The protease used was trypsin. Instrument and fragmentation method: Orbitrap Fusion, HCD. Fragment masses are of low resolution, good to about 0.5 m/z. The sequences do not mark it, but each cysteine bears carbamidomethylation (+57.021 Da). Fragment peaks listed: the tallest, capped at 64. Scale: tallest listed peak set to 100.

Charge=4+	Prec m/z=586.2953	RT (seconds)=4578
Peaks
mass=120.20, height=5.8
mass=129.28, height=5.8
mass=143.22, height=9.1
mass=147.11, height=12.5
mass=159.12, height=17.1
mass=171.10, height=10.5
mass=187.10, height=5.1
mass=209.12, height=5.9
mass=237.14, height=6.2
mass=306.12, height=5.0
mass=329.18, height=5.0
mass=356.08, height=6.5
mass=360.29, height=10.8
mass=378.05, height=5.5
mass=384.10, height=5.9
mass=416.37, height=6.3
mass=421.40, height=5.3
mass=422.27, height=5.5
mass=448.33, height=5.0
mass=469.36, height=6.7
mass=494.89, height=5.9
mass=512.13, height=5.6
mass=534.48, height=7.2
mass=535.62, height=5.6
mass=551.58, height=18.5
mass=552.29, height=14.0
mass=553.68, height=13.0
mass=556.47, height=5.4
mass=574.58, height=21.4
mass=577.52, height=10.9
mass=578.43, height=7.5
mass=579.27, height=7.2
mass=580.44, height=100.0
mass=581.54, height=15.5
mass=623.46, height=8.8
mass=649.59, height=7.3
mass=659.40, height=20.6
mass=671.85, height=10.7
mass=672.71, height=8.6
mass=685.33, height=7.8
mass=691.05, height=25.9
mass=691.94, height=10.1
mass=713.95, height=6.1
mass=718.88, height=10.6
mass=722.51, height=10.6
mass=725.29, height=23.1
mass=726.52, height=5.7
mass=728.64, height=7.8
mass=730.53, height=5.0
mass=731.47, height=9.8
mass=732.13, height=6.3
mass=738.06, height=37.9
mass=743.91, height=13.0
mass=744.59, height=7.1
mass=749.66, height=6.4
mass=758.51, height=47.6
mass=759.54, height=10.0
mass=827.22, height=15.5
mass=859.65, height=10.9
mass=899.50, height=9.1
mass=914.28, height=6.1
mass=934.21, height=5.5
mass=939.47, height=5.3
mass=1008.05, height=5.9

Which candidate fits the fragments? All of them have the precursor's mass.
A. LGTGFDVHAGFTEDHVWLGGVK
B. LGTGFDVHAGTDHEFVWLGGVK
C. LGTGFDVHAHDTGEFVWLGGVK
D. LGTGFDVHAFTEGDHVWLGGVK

Selected: D, LGTGFDVHAFTEGDHVWLGGVK.

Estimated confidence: confident, 99%
Explained peaks:
- 758.51: y7
- 738.06: y21-H2O 3+ or y21-NH3 3+
- 691.05: y19 3+
- 659.40: y6
- 551.58: y15 3+
- 159.12: imm. W
- 743.91: y21 3+
- 147.11: y1
- 360.29: y4
- 171.10: b2
- 759.54: y7 isotope
- 534.48: y10 2+
- 237.14: y5 2+
- 120.20: imm. F
- 934.21: y17 2+
- 329.18: b4